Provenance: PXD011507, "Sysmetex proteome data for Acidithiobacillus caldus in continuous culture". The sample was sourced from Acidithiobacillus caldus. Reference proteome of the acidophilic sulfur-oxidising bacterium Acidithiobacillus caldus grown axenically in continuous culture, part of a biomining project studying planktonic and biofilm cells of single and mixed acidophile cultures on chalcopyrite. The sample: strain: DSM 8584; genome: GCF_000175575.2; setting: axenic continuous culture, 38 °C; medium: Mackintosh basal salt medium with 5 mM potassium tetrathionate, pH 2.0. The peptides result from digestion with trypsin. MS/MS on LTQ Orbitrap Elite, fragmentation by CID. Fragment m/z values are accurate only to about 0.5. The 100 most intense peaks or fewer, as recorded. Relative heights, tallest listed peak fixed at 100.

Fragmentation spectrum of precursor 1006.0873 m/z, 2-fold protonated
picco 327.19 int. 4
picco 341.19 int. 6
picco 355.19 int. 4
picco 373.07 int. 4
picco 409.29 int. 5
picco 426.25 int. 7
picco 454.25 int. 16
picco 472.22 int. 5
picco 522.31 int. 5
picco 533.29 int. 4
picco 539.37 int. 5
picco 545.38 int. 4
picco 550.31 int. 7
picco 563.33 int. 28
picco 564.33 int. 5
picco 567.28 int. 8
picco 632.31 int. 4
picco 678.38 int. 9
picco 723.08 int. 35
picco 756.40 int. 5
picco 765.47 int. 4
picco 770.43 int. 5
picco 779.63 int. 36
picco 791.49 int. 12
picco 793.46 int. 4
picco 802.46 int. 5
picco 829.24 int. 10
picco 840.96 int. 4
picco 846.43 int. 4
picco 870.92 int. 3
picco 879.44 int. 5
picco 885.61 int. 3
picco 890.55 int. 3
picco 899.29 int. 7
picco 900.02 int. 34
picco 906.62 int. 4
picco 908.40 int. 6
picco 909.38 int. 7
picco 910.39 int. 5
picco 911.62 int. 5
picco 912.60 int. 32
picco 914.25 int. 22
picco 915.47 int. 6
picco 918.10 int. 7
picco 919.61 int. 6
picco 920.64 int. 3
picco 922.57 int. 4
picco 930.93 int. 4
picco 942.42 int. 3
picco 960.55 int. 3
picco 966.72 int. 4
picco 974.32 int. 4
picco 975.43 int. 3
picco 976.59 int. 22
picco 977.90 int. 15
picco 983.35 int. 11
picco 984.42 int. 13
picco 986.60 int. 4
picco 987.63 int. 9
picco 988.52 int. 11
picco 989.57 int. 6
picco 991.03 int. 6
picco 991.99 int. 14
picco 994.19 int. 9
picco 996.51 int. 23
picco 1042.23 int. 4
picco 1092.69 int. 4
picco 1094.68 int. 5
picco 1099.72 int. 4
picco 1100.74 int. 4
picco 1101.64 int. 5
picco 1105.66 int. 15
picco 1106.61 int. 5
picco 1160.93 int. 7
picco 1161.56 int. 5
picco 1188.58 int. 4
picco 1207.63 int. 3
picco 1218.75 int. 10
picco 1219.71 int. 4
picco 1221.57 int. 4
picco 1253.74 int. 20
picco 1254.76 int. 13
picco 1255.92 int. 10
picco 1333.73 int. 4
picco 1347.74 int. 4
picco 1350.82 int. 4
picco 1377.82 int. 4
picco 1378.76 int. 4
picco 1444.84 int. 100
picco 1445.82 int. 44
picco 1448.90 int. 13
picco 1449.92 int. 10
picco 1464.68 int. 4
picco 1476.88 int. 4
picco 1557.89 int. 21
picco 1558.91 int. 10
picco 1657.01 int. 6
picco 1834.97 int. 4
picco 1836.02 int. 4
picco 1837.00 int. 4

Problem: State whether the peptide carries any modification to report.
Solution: No.

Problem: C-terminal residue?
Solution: It is arginine (R).

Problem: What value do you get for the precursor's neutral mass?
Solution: It comes to 2010.160 Da, via (m/z − 1.00728) × 2.

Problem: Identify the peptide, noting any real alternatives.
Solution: AIGLVLPELEGKLDGFAIR
P(correct): 0.99

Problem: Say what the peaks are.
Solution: 327.19: a4; 341.19: y3-18; 355.19: b4; 426.25: a5; 454.25: b5; 539.37: a6; 545.38: y5-18; 563.33: y5; 564.33: y5 13C; 567.28: b6; 678.38: y6; 723.08: y13^2+; 765.47: a8; 779.63: y14^2+; 791.49: y7; 793.46: b8; 829.24: y15^2+; 885.61: y16^2+; 906.62: b9; 914.25: y17^2+; 919.61: y8; 920.64: y8 13C; 976.59: y9; 1092.69: b11; 1105.66: y10; 1106.61: y10 13C; 1218.75: y11; 1219.71: y11 13C; 1333.73: b13; 1347.74: y12; 1444.84: y13; 1445.82: y13 13C; 1448.90: b14; 1449.92: b14 13C; 1557.89: y14; 1558.91: y14 13C; 1657.01: y15

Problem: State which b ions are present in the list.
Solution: b4, b5, b6, b8, b9, b11, b13 and b14.